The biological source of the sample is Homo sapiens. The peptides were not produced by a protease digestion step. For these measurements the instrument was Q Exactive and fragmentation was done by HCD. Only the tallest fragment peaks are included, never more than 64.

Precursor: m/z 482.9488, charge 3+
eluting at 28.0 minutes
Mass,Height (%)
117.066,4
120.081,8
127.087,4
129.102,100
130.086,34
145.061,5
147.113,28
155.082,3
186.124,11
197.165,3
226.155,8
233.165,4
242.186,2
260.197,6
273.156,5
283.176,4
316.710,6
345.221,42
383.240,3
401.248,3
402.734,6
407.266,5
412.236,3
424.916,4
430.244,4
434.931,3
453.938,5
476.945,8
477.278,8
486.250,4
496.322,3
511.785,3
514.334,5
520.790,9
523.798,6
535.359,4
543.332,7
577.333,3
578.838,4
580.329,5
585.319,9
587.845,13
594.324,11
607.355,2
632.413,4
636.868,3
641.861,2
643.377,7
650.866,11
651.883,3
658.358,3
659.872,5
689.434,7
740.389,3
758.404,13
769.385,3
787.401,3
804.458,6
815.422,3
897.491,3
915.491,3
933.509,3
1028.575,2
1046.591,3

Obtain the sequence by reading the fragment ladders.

The 3+ precursor ion, m/z 482.9488, has neutral mass 1445.825 Da.

y ladder, starting at 19.018 for water plus a proton, read from the C-terminus:
y1 147.113: +128.095 = K
y2 260.197: +113.084 = L/I
y3 407.266: +147.069 = F
y4 535.359: +128.093 = K
y5 632.413: +97.054 = P
y6 689.434: +57.021 = G
y7 804.458: +115.024 = D
y8 933.509: +129.051 = E
y9 1046.591: +113.082 = L/I
Difference between MH+ and the last y ion: 400.24 = a stretch that the mass alone does not identify

From a start of one proton (1.007), the b ions read from the N-terminal end:
b2 145.061: +144.054 = a gap that may be G + S (this step gives no order)
b3 273.156: +128.095 = K
b4 401.248: +128.092 = K
b5 514.334: +113.086 = L/I
b6 643.377: +129.043 = E
b7 758.404: +115.027 = D
b8 815.422: +57.018 = G

What the steps support is {144.054}KKLEDGPKFLK; they leave the rest open. Each L may be isoleucine.

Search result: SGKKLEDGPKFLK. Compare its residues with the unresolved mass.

- SG: calculated 144.053, observed 144.054
The whole peptide comes to 1445.824 Da, against 1445.825 measured.

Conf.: 0.99
Annotated peaks: a_2 117.066 | imm(F) 120.081 | internal-GP-CO 127.087 | y_1-H2O 129.102 | y_1-NH3 130.086 | b_2 145.061 | y_1 147.113 | internal-GP 155.082 | internal-GK 186.124 | internal-PK 226.155 | y_2-H2O 242.186 | y_2 260.197 | b_3 273.156 | internal-GPK 283.176 | y_5++ 316.710 | y_6++ 345.221 | b_4-H2O 383.240 | b_4 401.248 | y_7++ 402.734 | y_3 407.266 | internal-GPKF 430.244 | y_11+++ 434.931 | y_12+++ 453.938 | parent-H2O+++ 476.945 | parent-NH3+++ 477.278 | b_5-H2O 496.322 | b_10-H2O++ 511.785 | b_5 514.334 | b_10++ 520.790 | y_9++ 523.798 | y_4 535.359 | y_10-H2O++ 578.838 | b_11-H2O++ 585.319 | y_10++ 587.845 | b_11++ 594.324 | y_5 632.413 | b_12-H2O++ 641.861 | b_6 643.377 | b_12++ 650.866 | y_6 689.434 | b_7-H2O 740.389 | b_7 758.404 | y_7 804.458 | b_8 815.422 | y_8-H2O 915.491 | y_8 933.509 | y_9-H2O 1028.575 | y_9 1046.591